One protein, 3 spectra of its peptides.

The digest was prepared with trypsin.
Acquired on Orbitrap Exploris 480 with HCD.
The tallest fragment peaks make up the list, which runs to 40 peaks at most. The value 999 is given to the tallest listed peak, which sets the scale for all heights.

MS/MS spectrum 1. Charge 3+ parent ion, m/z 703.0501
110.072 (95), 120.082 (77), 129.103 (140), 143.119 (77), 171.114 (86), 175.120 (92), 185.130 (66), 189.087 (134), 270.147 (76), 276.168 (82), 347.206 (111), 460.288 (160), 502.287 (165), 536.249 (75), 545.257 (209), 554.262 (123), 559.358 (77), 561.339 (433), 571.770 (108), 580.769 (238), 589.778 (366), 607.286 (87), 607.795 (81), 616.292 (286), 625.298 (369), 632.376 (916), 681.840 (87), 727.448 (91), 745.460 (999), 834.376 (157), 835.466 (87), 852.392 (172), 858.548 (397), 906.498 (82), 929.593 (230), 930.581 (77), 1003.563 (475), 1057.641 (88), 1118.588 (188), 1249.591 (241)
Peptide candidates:
1) GGTPHEATTPTGAAILATLATR | 99%
Annotation:
110.072 95 H immonium
120.082 77 unknown
129.103 140 unknown
143.119 77 unknown
171.114 86 unknown
175.120 92 y1
185.130 66 int(AI)
189.087 134 unknown
270.147 76 unknown
276.168 82 y2
347.206 111 y3
460.288 160 y4
502.287 165 unknown
536.249 75 int(PHEAT)
545.257 209 b12-H2O^2
554.262 123 b12^2
559.358 77 unknown
561.339 433 y5
571.770 108 unknown
580.769 238 b13-H2O^2
589.778 366 b13^2
607.286 87 unknown
607.795 81 unknown
616.292 286 b14-H2O^2
625.298 369 b14^2
632.376 916 y6
681.840 87 b15^2
727.448 91 y7-H2O
745.460 999 y7
834.376 157 b9-H2O
835.466 87 unknown
852.392 172 b9
858.548 397 y8
906.498 82 unknown
929.593 230 y9
930.581 77 unknown
1003.563 475 unknown
1057.641 88 y11
1118.588 188 unknown
1249.591 241 b14

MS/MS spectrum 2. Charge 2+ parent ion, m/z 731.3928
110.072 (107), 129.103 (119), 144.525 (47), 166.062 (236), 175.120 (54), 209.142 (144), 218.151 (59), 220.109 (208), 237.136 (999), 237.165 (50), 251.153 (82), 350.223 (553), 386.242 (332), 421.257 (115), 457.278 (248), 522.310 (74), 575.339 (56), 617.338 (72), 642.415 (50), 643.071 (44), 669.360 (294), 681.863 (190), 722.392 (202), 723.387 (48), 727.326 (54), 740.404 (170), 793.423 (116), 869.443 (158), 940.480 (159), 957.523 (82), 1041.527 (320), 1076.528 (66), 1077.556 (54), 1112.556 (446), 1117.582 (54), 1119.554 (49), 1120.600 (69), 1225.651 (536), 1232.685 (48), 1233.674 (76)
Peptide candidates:
1) VHLATAEAPDAPAAK | 99%
Annotation:
110.072 107 H immonium
129.103 119 y1-H2O
144.525 47 unknown
166.062 236 unknown
175.120 54 unknown
209.142 144 a2
218.151 59 y2
220.109 208 unknown
237.136 999 b2
237.165 50 unknown
251.153 82 int(HL)
350.223 553 b3
386.242 332 y4
421.257 115 b4
457.278 248 y5
522.310 74 b5
575.339 56 b6-H2O
617.338 72 unknown
642.415 50 unknown
643.071 44 unknown
669.360 294 y7
681.863 190 y14^2
722.392 202 b7
723.387 48 unknown
727.326 54 unknown
740.404 170 y8
793.423 116 b8
869.443 158 y9
940.480 159 y10
957.523 82 unknown
1041.527 320 y11
1076.528 66 b11
1077.556 54 unknown
1112.556 446 y12
1117.582 54 unknown
1119.554 49 unknown
1120.600 69 unknown
1225.651 536 y13
1232.685 48 unknown
1233.674 76 unknown

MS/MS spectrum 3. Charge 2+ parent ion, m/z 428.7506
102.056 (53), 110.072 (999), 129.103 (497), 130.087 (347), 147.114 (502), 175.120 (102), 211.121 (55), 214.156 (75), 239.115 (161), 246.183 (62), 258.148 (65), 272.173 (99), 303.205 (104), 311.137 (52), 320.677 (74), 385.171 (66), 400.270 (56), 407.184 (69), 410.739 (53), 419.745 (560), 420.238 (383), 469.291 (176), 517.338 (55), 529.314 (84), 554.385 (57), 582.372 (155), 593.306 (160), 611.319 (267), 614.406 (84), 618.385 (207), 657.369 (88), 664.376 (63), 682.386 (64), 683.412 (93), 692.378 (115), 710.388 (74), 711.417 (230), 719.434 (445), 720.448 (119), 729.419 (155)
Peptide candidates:
1) HTTTLGVK | 99%
Annotation:
102.056 53 unknown
110.072 999 H immonium
129.103 497 y1-H2O
130.087 347 y1-NH3
147.114 502 y1
175.120 102 unknown
211.121 55 a2
214.156 75 unknown
239.115 161 b2
246.183 62 y2
258.148 65 unknown
272.173 99 unknown
303.205 104 y3
311.137 52 unknown
320.677 74 unknown
385.171 66 unknown
400.270 56 unknown
407.184 69 unknown
410.739 53 unknown
419.745 560 precursor-H2O^2
420.238 383 precursor-NH3^2
469.291 176 unknown
517.338 55 y5
529.314 84 unknown
554.385 57 unknown
582.372 155 unknown
593.306 160 b6-H2O
611.319 267 b6
614.406 84 unknown
618.385 207 y6
657.369 88 unknown
664.376 63 unknown
682.386 64 unknown
683.412 93 unknown
692.378 115 b7-H2O
710.388 74 b7
711.417 230 unknown
719.434 445 y7
720.448 119 unknown
729.419 155 unknown

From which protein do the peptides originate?
Putative nickel insertion protein (larC, A0A4P6HIT6, Solidesulfovibrio carbinolicus).

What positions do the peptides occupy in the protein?
GGTPHEATTPTGAAILATLATR (268-289), VHLATAEAPDAPAAK (318-332), HTTTLGVK (402-409).

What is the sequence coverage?
9% of the protein: 45 of 481 residues.